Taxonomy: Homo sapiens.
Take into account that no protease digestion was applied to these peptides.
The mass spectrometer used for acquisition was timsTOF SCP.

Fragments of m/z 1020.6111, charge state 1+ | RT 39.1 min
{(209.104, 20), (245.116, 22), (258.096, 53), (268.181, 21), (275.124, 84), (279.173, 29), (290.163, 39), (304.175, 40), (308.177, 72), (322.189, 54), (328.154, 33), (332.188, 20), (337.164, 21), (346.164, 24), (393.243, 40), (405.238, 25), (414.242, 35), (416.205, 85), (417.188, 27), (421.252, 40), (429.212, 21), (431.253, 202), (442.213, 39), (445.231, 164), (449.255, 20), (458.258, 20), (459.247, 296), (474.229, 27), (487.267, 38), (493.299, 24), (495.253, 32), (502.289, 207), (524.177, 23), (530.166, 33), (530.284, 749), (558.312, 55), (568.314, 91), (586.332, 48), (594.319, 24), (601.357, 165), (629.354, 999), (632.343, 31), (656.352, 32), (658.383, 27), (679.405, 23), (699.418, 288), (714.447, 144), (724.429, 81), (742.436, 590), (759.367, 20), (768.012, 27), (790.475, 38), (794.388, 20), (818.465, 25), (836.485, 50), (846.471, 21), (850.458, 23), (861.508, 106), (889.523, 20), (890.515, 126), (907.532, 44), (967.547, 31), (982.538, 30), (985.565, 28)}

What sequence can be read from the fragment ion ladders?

In neutral form, the 1+ precursor at m/z 1020.6111 has a mass of 1019.604 Da.

y series, read from the C-terminus, starting from water plus a proton (19.018):
y2 279.173: +260.155 = possibly F + L/I
y ion 699.418: +420.245 = an unread stretch
y ion 836.485: +137.067 = H
What remains between the final y ion and the whole peptide (MH+)? 184.13 = possibly A + L/I

With a proton (1.007) as the starting point, the b ladder from the N-terminus reads:
b ion 322.189: +321.182 = an unread stretch
b ion 459.247: +137.058 = H
b ion 530.284: +71.037 = A
b ion 629.354: +99.070 = V
b ion 742.436: +113.082 = L/I
b ion 889.523: +147.087 = F
Beyond the last b ion, up to the whole peptide (MH+, less water): 113.08 = L/I

What the steps support is <184.13>HHAVLFL; they leave the rest open. L = Leu or Ile.

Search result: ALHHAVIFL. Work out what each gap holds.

AL weighs 184.121, for the gap of 184.13.
Calculated mass 1019.592 Da; observed 1019.604 Da.

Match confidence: 99%
Marked peaks: 209.104 [internal HA], 275.124 [internal HH], 279.173 [y_2], 308.177 [internal HAV], 322.189 [b_3], 346.164 [internal HHA], 421.252 [internal HAVI], 431.253 [a_4], 445.231 [internal HHAV], 459.247 [b_4], 502.289 [a_5], 530.284 [b_5], 601.357 [a_6], 629.354 [b_6], 699.418 [y_6], 714.447 [a_7], 724.429 [b_7-18], 742.436 [b_7], 836.485 [y_7], 861.508 [a_8], 889.523 [b_8]